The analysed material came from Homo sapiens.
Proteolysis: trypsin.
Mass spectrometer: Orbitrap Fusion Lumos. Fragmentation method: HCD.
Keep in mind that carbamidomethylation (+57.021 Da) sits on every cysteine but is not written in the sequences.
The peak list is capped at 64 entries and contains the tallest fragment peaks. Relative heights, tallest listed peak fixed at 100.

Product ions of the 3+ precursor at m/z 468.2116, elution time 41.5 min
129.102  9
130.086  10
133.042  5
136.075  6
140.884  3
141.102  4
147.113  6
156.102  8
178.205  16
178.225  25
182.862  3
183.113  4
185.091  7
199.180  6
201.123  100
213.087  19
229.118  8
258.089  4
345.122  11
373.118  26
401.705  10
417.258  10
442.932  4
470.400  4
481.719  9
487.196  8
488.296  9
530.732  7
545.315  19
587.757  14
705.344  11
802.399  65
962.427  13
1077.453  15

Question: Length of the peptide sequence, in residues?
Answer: A total of 11 residues.

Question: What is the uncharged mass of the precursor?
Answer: 1401.613 Da = 3 × (m/z − 1.00728).

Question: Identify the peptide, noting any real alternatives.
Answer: DIPDCPCGAK(gg)R
Posterior probability: 99%

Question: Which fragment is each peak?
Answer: 417.258 -> y2+ | 488.296 -> y3+ | 545.315 -> y4+ | 705.344 -> y5+ | 802.399 -> y6+ | 401.705 -> y6++ | 962.427 -> y7+ | 481.719 -> y7++ | 1077.453 -> y8+ | 587.757 -> y9++ | 229.118 -> b2+ | 201.123 -> a2+ | 185.091 -> PD-CO internal | 213.087 -> PD internal | 258.089 -> CP internal | 373.118 -> PDC internal | 133.042 -> Imm-C(cam)

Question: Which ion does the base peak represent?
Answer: m/z 201.123 represents a2+, namely the first 2 residues (DI), charge 1+, minus CO.

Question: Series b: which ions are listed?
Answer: b2.

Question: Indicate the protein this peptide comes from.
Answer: Programmed cell death protein 2 (PDCD2, Q16342), residues 277 to 287.